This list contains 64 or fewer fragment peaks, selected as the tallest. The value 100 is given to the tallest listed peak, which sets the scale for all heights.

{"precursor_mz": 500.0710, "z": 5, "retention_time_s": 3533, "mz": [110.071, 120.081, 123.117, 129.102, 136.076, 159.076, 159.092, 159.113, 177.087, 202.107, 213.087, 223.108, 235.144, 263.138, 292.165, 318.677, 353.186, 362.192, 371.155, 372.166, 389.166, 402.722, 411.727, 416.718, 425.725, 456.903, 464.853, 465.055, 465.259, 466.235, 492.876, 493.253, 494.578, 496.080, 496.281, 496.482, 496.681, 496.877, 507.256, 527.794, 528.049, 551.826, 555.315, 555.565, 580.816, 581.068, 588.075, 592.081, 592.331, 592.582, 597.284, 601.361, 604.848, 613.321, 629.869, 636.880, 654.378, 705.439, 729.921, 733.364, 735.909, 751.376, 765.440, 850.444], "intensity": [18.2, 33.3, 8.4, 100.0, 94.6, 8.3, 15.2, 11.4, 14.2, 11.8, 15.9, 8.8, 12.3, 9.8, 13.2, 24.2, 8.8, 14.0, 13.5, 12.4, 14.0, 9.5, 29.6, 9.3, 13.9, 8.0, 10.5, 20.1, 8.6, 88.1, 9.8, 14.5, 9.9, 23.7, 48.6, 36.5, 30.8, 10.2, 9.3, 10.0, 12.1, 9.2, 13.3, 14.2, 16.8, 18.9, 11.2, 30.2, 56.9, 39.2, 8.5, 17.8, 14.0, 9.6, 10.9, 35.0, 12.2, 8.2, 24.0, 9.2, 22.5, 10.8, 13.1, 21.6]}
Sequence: RKESYSVYVYKVLKQVHPDTG (confidence 90%)
Formula: C114H178N30O33
Calculated monoisotopic mass: 2495.3173 Da
Precursor error: +0.5 ppm
Matched intensity: 18%
Ion assignments: 177.09 (y_2); 389.17 (y_4); 751.38 (b_6); 850.44 (b_7); 425.73 (b_7++); 507.26 (b_8++); 159.08 (y_2-H2O); 371.16 (y_4-H2O); 733.36 (b_6-H2O); 416.72 (b_7-H2O++); 110.07 (immonium H); 136.08 (immonium Y)

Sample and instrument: Species: Homo sapiens. Recorded for this sample: material: brain tumor tissue; clinical group: medulloblastoma; extract: HLA class II immunoprecipitation (Tü39 and L243). The analysis was done without digesting the sample with a protease. Tandem mass spectra were obtained on Orbitrap Fusion Lumos by means of HCD fragmentation.